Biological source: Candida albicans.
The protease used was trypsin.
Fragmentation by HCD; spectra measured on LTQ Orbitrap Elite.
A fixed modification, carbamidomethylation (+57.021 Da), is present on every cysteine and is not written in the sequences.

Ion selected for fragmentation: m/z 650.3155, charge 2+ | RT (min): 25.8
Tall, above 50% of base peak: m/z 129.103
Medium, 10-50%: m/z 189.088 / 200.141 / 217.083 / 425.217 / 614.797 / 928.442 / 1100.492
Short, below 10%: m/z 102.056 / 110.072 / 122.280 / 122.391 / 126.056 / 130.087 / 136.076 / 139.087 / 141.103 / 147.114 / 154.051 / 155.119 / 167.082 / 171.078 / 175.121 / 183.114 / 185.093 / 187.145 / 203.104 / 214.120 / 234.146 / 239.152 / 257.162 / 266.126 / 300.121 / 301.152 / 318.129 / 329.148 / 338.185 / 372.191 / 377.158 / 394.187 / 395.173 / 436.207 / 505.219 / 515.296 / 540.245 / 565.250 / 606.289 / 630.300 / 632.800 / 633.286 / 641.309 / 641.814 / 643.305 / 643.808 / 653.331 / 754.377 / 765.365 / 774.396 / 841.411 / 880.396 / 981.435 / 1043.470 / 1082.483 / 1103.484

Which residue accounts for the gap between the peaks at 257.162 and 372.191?
Observed difference: 115.029. Matching residue: aspartate (D). Residue mass: 115.027.

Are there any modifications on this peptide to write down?
No modification to report.

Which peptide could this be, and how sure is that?
AKGDSSTIDSYR
Match confidence: 0.99
Runners-up: none

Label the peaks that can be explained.
136.08 immonium Y | 171.08 int. ST-H2O | 175.12 y1 | 183.11 b2-NH3 | 189.09 int. ST | 200.14 b2 | 239.15 b3-H2O | 257.16 b3 | 301.15 int. KGD | 338.19 y2 | 372.19 b4 | 425.22 y3 | 540.25 y4 | 606.29 y11-NH3 2+ | 614.80 y11 2+ | 641.31 prec-H2O 2+ | 641.81 prec-H2O 2+ isotope | 653.33 y5 | 754.38 y6 | 841.41 y7 | 928.44 y8 | 1043.47 y9 | 1082.48 y10-H2O | 1100.49 y10

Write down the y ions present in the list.
y1, y2, y3, y4, y5, y6, y7, y8, y9, y10 and y11.

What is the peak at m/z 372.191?
The ion b4 accounts for m/z 372.191: the first 4 residues (AKGD), charge 1+.

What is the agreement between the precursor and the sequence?
The expected m/z is 650.3124, making the error +4.8 ppm.